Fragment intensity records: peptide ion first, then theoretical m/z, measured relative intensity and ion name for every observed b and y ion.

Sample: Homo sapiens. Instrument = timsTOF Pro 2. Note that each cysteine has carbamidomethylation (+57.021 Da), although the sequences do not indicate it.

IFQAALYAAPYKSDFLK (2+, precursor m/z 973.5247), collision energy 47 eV
261.160: 264 b2
389.218: 578 b3
407.265: 343 y3
460.255: 607 b4
531.293: 999 b5
609.324: 264 y5
644.377: 685 b6
737.419: 245 y6
807.440: 568 b7
878.477: 235 b8
949.514: 235 b9
997.535: 108 y8
1068.572: 715 y9
1139.609: 401 y10
1302.673: 676 y11
1415.757: 196 y12
1486.794: 353 y13
1539.784: 460 b14
1557.831: 470 y14

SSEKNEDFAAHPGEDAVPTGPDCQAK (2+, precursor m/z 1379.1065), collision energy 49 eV
506.239: 999 y4
790.321: 577 b7
973.441: 141 y9
1258.573: 128 y12
1370.597: 166 b13
1541.690: 295 y15

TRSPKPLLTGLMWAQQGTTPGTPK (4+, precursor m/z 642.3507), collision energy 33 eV
244.166: 959 y2
443.735: 420 y9 2+
499.287: 999 y5
600.335: 819 y6
648.379: 460 b12 2+
701.383: 440 y7
758.404: 440 y8
780.473: 859 b7
886.463: 200 y9
933.506: 420 b17 2+
1014.521: 240 y10

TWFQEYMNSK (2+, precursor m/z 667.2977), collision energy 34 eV
234.145: 274 y2
288.134: 705 b2
348.188: 999 y3
435.203: 465 b3
479.228: 575 y4
642.292: 410 y5
771.334: 150 y6
899.393: 219 y7
1046.461: 807 y8
1232.541: 157 y9

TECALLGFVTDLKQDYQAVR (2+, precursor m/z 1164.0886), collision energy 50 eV
274.187: 999 y2
391.128: 888 b3
575.249: 888 b5
1007.527: 851 y8
1336.686: 370 y11

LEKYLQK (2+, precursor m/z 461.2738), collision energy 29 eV
275.171: 354 y2
371.229: 203 b3
388.255: 229 y3
534.292: 505 b4
551.319: 999 y4
808.456: 234 y6

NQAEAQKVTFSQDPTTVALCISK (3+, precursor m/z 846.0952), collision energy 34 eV
243.109: 113 b2
314.146: 192 b3
347.229: 72 y3
443.188: 299 b4
485.751: 323 b9 2+
507.260: 117 y4
514.226: 130 b5
545.302: 999 y10 2+
602.801: 240 b11 2+
602.816: 151 y11 2+
620.344: 82 y5
642.284: 168 b6
666.831: 151 b12 2+
666.845: 51 y12 2+
691.381: 161 y6
710.361: 141 y13 2+
724.344: 230 b13 2+
770.379: 38 b7
783.895: 120 y14 2+
790.449: 182 y7
869.448: 38 b8
891.497: 182 y8
948.001: 86 y17 2+
958.971: 288 b18 2+
970.495: 38 b9
1047.549: 86 y19 2+
1089.597: 34 y10
1117.564: 165 b10
1147.589: 182 y21 2+
1204.596: 96 b11
1204.624: 69 y11
1332.654: 264 b12
1332.683: 79 y12
1447.681: 38 b13
1566.783: 38 y14

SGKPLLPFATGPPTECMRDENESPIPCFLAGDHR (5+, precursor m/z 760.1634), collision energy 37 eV
273.156: 91 b3
312.178: 182 y2
347.218: 448 b7 2+
370.208: 281 b4
427.205: 99 y3
456.271: 103 b9 2+
483.293: 107 b5
484.226: 131 y4
536.753: 999 y9 2+
555.263: 190 y5
593.295: 155 y10 2+
596.377: 186 b6
641.822: 206 y11 2+
668.347: 52 y6
815.416: 83 y7
840.498: 40 b8
911.535: 44 b9
975.447: 151 y8
1012.583: 44 b10
1069.604: 40 b11
1072.486: 206 y18 2+
1072.499: 143 y9
1282.636: 174 y11

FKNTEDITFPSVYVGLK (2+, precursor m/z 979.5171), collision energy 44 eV
390.214: 896 b3
620.304: 147 b5
1009.572: 367 y9
1110.619: 999 y10
1338.730: 367 y12

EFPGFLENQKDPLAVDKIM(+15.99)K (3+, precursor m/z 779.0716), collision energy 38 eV
268.167: 321 y4 2+
277.118: 654 b2
294.148: 333 y2
375.215: 296 y6 2+
407.232: 518 y3
467.276: 456 y8 2+
515.802: 851 y9 2+
535.327: 148 y4
573.315: 691 y10 2+
578.261: 579 b5
650.354: 395 y5
691.345: 284 b6
749.423: 728 y6
758.378: 123 b13 2+
758.414: 123 y13 2+
820.460: 296 y7
822.935: 358 y14 2+
879.477: 826 y15 2+
933.544: 247 y8
1030.048: 999 y18 2+
1030.597: 333 y9
1145.623: 123 y10
1190.584: 321 b10
1305.611: 567 b11

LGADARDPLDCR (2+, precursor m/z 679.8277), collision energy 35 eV
335.150: 999 y2
660.313: 479 y5
699.342: 219 b7
909.479: 137 b9
1024.506: 698 b10